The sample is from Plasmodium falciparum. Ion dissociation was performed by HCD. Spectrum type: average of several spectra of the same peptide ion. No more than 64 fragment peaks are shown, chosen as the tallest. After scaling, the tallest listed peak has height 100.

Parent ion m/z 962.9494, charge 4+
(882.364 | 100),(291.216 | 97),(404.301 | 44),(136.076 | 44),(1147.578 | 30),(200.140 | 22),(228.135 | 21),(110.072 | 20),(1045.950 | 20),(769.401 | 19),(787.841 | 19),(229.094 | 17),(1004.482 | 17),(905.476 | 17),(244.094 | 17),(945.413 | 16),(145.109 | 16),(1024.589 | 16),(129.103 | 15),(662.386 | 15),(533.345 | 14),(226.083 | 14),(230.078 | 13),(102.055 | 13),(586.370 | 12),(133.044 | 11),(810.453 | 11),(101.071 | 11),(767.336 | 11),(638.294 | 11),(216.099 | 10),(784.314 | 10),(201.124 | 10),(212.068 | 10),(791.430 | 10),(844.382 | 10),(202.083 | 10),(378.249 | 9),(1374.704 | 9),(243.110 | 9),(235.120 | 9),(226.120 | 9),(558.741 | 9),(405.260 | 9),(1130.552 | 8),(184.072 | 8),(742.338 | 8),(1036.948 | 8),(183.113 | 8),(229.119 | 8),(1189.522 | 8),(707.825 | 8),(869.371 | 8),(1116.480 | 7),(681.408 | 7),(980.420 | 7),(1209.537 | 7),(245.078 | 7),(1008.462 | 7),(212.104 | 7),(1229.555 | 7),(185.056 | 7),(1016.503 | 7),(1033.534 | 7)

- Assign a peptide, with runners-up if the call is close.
  1. (+144.10)-ESNYEDPHLNAC(+57.02)LSDSNIDGVNINQNEEELK(+144.10): 0.99

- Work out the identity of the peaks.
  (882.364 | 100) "b6",(291.216 | 97) "y1",(404.301 | 44) "y2",(136.076 | 44) "imm Y",(1147.578 | 30) "y8",(200.140 | 22) "internal-LN-28",(228.135 | 21) "internal-LN",(110.072 | 20) "imm H",(1045.950 | 20) "b17^2+",(769.401 | 19) "n/a",(787.841 | 19) "b12^2+",(229.094 | 17) "n/a",(1004.482 | 17) "n/a",(905.476 | 17) "y6",(244.094 | 17) "internal-NE",(945.413 | 16) "b15^2+",(145.109 | 16) "tag ion",(1024.589 | 16) "n/a",(129.103 | 15) "n/a",(662.386 | 15) "y4",(533.345 | 14) "y3",(226.083 | 14) "internal-NE-18",(230.078 | 13) "n/a",(102.055 | 13) "imm E",(586.370 | 12) "n/a",(133.044 | 11) "imm C(cam)",(810.453 | 11) "n/a",(101.071 | 11) "imm Q",(767.336 | 11) "b5",(638.294 | 11) "b4",(216.099 | 10) "internal-NE-28",(784.314 | 10) "n/a",(201.124 | 10) "internal-LS",(212.068 | 10) "n/a",(791.430 | 10) "y5",(844.382 | 10) "b13^2+",(202.083 | 10) "internal-SN",(378.249 | 9) "n/a",(1374.704 | 9) "y10",(243.110 | 9) "internal-NQ",(235.120 | 9) "internal-PH",(226.120 | 9) "n/a",(558.741 | 9) "b8^2+",(405.260 | 9) "n/a",(1130.552 | 8) "y8-17",(184.072 | 8) "internal-SN-18",(742.338 | 8) "n/a",(1036.948 | 8) "b17-18^2+",(183.113 | 8) "internal-LS-18",(229.119 | 8) "internal-ID",(1189.522 | 8) "n/a",(707.825 | 8) "b11^2+",(869.371 | 8) "n/a",(1116.480 | 7) "b8",(681.408 | 7) "n/a",(980.420 | 7) "b16-17^2+",(1209.537 | 7) "n/a",(245.078 | 7) "internal-ED",(1008.462 | 7) "n/a",(212.104 | 7) "n/a",(1229.555 | 7) "b9",(185.056 | 7) "n/a",(1016.503 | 7) "y7-17",(1033.534 | 7) "y7"

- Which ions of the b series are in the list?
  b4, b5, b6, b8, b9, b11, b12, b13, b15 and b17.

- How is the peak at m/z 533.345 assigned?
  The ion at m/z 533.345 is y3, corresponding to the last 3 residues (ELK), charge 1+.

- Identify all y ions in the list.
  y1, y2, y3, y4, y5, y6, y7, y8 and y10.